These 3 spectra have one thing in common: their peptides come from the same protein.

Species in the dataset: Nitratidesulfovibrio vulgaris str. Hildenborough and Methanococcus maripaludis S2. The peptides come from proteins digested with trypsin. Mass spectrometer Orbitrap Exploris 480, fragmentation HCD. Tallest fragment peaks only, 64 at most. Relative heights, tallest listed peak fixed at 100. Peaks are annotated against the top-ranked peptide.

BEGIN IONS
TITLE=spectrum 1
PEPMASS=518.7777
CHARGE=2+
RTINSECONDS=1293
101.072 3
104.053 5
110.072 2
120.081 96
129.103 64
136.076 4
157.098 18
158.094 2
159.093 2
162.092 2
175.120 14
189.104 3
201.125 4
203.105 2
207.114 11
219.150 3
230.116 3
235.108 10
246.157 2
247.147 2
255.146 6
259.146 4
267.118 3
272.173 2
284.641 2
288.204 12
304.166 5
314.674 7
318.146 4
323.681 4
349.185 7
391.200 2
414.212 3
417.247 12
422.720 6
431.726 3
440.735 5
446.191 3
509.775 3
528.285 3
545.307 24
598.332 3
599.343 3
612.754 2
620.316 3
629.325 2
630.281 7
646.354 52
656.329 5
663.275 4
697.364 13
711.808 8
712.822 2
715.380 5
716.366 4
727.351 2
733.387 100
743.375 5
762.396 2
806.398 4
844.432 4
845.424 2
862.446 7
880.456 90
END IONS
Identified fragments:
101.072: immonium Q
120.081: immonium F
129.103: a2
157.098: b2
158.094: y1-NH3
175.120: y1
207.114: int(FS-CO)
219.150: int(VF-CO)
230.116: int(TQ)
235.108: int(FS)
247.147: int(VF)
288.204: y2
304.166: b3
314.674: y5-H2O 2+
323.681: y5 2+
391.200: b4
417.247: y3
431.726: y7-H2O 2+
440.735: y7 2+
446.191: int(STQE)
509.775: p-H2O 2+
528.285: y4-NH3
545.307: y4
629.325: y5-NH3
646.354: y5
715.380: y6-H2O
716.366: y6-NH3
733.387: y6
880.456: y7
Match: GVFSTQEIR (confidence 0.99)

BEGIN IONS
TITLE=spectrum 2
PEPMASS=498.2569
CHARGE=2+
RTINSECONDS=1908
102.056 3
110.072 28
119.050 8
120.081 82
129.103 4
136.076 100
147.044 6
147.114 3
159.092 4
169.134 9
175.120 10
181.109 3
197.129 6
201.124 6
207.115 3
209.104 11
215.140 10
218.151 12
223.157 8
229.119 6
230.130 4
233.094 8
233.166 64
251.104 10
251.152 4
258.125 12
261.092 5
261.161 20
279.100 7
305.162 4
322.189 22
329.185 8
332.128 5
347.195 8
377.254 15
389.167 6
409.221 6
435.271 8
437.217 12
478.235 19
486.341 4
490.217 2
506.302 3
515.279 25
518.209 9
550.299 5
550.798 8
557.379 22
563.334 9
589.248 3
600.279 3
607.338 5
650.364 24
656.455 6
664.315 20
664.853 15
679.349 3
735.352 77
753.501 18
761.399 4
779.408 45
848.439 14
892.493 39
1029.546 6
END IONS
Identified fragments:
102.056: immonium E
120.081: immonium F
129.103: y1-H2O
147.114: y1
159.092: immonium W
201.124: y2-NH3
218.151: y2
233.166: a2
261.161: b2
329.185: y3-H2O
332.128: int(MEA)
347.195: y3
389.167: int(AWM)
478.235: y4
518.209: int(AWME)
664.315: y5
735.352: y6
848.439: y7
Match: FLAWMEAK (confidence 0.99)
Likely co-fragmented peptide: YDLAHIESGAIFR, 3+, precursor 497.93. Ions: y1 175.120, b2 279.100, y2 322.189, y3 435.271, y5 563.334, b5 600.279, y6 650.364, y7 779.408, y8 892.493, y9 1029.546

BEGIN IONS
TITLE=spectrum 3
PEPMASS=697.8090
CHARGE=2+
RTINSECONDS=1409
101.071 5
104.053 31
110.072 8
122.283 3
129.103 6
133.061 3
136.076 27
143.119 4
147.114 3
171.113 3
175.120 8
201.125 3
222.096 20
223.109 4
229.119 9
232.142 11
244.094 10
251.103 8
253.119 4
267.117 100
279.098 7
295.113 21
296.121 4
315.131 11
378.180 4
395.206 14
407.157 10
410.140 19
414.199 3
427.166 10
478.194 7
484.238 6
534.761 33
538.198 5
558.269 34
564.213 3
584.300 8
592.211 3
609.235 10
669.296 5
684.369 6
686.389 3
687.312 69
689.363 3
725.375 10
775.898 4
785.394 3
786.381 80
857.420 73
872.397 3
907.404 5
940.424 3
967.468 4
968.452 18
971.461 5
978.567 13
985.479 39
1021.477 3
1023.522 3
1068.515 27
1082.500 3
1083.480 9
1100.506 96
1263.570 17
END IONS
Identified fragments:
101.071: immonium Q
104.053: immonium M
136.076: immonium Y
143.119: int(AV-CO)
171.113: int(AV)
175.120: y1
201.125: int(VE-CO)
229.119: int(VE)
232.142: y2
244.094: int(DQ)
251.103: int(YD-CO)
267.117: a2
279.098: int(YD)
295.113: b2
315.131: int(DQA)
378.180: y3-NH3
395.206: y3
407.157: int(YDQ)
410.140: b3
414.199: int(DQAV)
478.194: int(YDQA)
484.238: y8-H2O 2+
538.198: b4
558.269: y4
592.211: b5-NH3
609.235: b5
669.296: y5-H2O
687.312: y5
786.381: y6
857.420: y7
967.468: y8-H2O
968.452: y8-NH3
985.479: y8
1082.500: y9-H2O
1083.480: y9-NH3
1100.506: y9
1263.570: y10
Match: MYDQAVEYYGR (confidence 0.99)

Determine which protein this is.
TPR domain protein (DVU_0902, Q72DM7, Nitratidesulfovibrio vulgaris).

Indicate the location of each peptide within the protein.
GVFSTQEIR (21-29), MYDQAVEYYGR (188-198), FLAWMEAK (246-253).

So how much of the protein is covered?
Covered residues: 28/285 (10%).